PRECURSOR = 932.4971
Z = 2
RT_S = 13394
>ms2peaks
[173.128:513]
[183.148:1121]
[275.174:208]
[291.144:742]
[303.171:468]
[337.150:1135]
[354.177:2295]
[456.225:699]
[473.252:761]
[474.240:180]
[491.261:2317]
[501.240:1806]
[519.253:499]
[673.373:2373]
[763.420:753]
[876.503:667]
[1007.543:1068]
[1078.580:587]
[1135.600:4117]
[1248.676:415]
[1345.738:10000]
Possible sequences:
1) SLGGGFPIGAMLTTTELAK - fairly confident
Theoretical neutral mass: 1862.9812 Da | Protein's organism: Pseudomonas putida | Neutral mass: 1862.980 Da
Fragment assignments: 763.420 = y7, 876.503 = y8, 1007.543 = y9, 1078.580 = y10, 1135.600 = y11, 1248.676 = y12, 1345.738 = y13, 673.373 = y13^2, 519.253 = b6, 354.177 = b5-18, 501.240 = b6-18, 173.128 = a2, 491.261 = a6

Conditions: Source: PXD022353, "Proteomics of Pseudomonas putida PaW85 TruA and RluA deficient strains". The analysed material came from Pseudomonas putida KT2440. Experimental condition: strain: PaW85 (KT2440 isogenic); material: whole cells; genotype: truA deletion; medium: M9 glucose + casamino acids; time: mid-log phase. Proteins were proteolysed with trypsin. Acquired on LTQ Orbitrap XL.